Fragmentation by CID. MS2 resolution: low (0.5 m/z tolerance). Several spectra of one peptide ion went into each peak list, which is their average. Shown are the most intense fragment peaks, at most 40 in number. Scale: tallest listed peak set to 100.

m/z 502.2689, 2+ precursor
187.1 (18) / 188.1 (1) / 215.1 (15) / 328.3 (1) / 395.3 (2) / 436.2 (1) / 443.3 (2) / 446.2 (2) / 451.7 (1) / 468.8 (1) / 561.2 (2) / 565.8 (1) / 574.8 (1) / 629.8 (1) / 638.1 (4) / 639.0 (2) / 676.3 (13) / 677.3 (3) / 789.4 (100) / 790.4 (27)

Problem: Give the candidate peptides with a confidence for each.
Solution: TIIDDLGEK
Probability: 0.99

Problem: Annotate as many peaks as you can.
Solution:
- y6, 676.3
- y7, 789.4
- y7^2, 395.3
- b2, 215.1
- a2, 187.1
- y6 13C, 677.3
- y7 13C, 790.4

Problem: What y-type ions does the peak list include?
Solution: y6 and y7.

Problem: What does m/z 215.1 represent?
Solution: Ion b2 is the peak at m/z 215.1: the first 2 residues (TI), charge 1+.

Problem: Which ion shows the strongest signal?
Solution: At m/z 789.4 the ion is y7, which denotes the last 7 residues (IDDLGEK), charge 1+.